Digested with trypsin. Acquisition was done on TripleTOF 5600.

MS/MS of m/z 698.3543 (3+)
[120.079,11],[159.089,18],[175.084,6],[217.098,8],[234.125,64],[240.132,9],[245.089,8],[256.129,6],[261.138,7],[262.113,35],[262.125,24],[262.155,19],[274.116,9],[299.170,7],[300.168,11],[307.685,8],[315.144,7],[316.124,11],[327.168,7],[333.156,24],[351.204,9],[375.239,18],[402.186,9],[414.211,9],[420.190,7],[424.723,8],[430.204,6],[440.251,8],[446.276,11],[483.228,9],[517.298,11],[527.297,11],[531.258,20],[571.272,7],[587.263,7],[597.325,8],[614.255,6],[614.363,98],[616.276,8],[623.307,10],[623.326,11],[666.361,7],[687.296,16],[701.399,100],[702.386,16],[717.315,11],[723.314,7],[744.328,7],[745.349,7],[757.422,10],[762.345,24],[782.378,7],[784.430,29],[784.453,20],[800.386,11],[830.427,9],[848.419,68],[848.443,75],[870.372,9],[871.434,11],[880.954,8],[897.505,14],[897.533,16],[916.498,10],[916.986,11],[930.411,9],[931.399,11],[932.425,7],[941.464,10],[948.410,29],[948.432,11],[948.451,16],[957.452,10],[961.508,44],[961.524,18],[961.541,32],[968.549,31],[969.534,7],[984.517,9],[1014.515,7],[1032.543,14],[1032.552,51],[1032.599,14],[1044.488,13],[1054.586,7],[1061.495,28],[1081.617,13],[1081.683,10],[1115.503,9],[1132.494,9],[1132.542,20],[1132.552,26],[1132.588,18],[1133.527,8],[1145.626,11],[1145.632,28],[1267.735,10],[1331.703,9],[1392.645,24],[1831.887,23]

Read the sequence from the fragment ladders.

From precursor m/z 698.3543 and charge 3+, the neutral mass comes to 2092.041 Da.

The y ions, taken from the C-terminus, build up from water plus a proton (19.018):
y2 262.155: +243.137 = possibly D + K, or R + S
y3 375.239: +113.084 = L/I
y4 446.276: +71.037 = A
y5 517.298: +71.022 = A
y6 614.363: +97.065 = P
y7 701.399: +87.036 = S
y8 848.419: +147.020 = M(+15.99)
y9 961.508: +113.089 = L/I
y10 1032.552: +71.044 = A
y11 1145.632: +113.080 = L/I
y12 1331.703: +186.071 = W
Remainder from the last y ion to MH+: 761.35 = an open gap

b series, N-terminal end first, starting from the mass of a proton (1.007):
b2 262.113: +261.106 = possibly F + N
b3 333.156: +71.043 = A
b4 420.190: +87.034 = S
b? 762.345: +342.155 = an open gap
b? 948.410: +186.065 = W
b? 1061.495: +113.085 = L/I
b? 1132.542: +71.047 = A
b? 1392.645: +260.103 = possibly E + M, or L/I + M(+15.99), or P + Y
b? 1831.887: +439.242 = an open gap
From the final b ion to the whole peptide (MH+ minus water): 243.15 = possibly R + S

Result: [gap 261.106]AS[gap 342.155]WLALM(ox)SPAAL[gap 243.137], incomplete where a mass is shown. L = Leu or Ile.

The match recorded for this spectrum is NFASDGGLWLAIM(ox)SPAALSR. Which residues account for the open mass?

261.106 = NF (calculated 261.111)
342.155 = DGGL (calculated 342.154)
243.137 = SR (calculated 243.133)
Whole peptide: calculated 2092.041 Da, measured 2092.041.

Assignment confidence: 99%
Peak annotations:
262.155,y2
375.239,y3
446.276,y4
517.298,y5
614.363,y6
307.685,y6²⁺
701.399,y7
351.204,y7²⁺
848.419,y8
424.723,y8²⁺
961.508,y9
1032.552,y10
1145.632,y11
1331.703,y12
666.361,y12²⁺
880.954,y17²⁺
916.498,y18²⁺
262.113,b2
333.156,b3
420.190,b4
762.345,b8
948.410,b9
1061.495,b10
1132.542,b11
1392.645,b13
1831.887,b18
597.325,y6-NH3
299.170,y6-NH3²⁺
784.430,y8-CH4SO
830.427,y8-H2O
897.505,y9-CH4SO
968.549,y10-CH4SO
1014.515,y10-H2O
245.089,b2-NH3
315.144,b3-H2O
316.124,b3-NH3
402.186,b4-H2O
744.328,b8-H2O
930.411,b9-H2O
931.399,b9-NH3
1044.488,b10-NH3
1115.503,b11-NH3
234.125,a2
240.132,int PAA
256.129,int SPA
300.168,int LW
327.168,int SPAA
414.211,int GGLW
440.251,int PAALS
120.079,imm(F)
159.089,imm(W)
916.986,y18²⁺ iso1
1133.527,b11 iso1